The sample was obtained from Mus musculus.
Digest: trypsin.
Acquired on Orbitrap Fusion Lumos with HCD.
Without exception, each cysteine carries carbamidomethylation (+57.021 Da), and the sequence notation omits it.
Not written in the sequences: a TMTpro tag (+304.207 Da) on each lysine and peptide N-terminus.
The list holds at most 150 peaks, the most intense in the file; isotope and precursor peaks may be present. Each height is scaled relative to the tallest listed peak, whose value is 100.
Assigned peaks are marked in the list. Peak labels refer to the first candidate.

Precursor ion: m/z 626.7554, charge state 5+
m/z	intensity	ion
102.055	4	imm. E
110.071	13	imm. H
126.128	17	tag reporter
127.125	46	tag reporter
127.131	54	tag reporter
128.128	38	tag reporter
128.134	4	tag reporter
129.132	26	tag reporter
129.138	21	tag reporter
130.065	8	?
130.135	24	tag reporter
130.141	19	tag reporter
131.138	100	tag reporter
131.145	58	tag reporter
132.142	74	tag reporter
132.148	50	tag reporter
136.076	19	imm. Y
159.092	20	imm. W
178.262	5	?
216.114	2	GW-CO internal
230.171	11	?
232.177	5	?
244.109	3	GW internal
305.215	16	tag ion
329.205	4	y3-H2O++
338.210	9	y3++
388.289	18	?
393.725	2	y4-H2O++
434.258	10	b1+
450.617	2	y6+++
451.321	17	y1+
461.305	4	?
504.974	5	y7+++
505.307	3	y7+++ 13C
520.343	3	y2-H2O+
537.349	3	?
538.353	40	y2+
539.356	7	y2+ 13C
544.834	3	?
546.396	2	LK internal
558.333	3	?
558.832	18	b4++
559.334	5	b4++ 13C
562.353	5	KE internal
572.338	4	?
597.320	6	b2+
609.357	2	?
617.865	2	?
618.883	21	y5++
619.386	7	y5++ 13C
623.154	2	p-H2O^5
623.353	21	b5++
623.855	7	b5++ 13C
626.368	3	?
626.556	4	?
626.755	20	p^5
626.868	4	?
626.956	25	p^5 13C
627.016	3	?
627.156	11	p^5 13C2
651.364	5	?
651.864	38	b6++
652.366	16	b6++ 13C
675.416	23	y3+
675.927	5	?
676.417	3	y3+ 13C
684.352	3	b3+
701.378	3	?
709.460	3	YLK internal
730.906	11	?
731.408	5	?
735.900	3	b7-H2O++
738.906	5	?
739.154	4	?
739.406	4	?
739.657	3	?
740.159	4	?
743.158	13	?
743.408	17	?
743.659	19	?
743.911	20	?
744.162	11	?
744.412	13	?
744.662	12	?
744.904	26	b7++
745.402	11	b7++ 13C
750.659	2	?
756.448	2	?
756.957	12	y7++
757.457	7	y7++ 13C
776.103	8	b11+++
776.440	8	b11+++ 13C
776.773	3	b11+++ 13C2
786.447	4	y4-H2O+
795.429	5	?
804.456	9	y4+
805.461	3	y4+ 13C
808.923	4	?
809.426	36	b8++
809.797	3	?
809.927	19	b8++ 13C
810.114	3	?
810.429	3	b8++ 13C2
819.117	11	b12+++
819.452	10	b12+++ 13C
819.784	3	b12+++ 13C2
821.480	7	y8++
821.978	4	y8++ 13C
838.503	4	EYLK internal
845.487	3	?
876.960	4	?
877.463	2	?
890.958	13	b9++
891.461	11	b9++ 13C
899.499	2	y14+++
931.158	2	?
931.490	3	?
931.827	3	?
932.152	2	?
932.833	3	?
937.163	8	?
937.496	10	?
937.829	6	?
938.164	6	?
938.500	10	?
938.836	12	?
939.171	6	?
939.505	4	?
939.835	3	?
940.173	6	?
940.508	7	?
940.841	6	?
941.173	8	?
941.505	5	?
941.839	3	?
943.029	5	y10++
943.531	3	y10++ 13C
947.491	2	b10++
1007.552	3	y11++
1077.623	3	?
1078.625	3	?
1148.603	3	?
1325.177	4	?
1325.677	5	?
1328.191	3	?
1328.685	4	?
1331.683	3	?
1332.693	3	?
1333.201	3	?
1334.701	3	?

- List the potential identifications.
  #1 EYSKEGWEYLKEHSK (confidence 0.99)

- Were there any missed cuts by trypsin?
  Yes, 2; the enzyme did not cut after K4 and K11.

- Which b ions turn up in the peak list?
  b1, b2, b3, b4, b5, b6, b7, b8, b9, b10, b11 and b12.

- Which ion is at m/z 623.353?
  The ion observed at m/z 623.353 is b5++. It represents the first 5 residues (EYSKE), charge 2+.

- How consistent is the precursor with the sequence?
  The calculated value is m/z 626.7531, and the resulting error is +3.7 ppm.